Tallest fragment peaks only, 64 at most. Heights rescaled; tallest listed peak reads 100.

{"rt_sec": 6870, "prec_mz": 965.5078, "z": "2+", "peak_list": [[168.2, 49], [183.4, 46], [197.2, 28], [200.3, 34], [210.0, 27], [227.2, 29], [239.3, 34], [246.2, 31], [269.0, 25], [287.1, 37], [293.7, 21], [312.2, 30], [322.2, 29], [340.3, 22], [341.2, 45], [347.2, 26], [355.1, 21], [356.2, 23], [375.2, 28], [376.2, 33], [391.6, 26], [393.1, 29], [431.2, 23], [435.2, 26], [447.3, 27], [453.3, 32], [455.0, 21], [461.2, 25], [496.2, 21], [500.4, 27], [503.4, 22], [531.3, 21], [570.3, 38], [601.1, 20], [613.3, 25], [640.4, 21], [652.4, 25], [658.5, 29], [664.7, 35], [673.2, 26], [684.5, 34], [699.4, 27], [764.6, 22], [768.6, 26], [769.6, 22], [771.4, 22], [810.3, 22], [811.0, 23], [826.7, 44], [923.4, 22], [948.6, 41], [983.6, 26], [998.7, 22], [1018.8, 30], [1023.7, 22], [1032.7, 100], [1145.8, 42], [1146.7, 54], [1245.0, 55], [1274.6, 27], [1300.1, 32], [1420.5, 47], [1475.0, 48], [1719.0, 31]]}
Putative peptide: WGLVTEVLPDQDALFAR
Confidence in the match: 0.90
Modified residues: none | Share of listed intensity explained: 18% | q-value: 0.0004 | From protein: Enoyl-CoA hydratase, putative (DR_0114, Q9RY37) | Location: 185-201 | Species: Deinococcus radiodurans
Fragment annotation:
246.2 → y(2)
1032.7 → y(9)
1145.8 → y(10)
1245.0 → y(11)
1475.0 → y(13)
340.3 → b(3)-NH3
768.6 → b(7)-NH3
658.5 → a(6)

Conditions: Proteolysis: trypsin. Fragmentation was done with HCD. Fragments were measured at unit resolution, so match them within 0.5 m/z.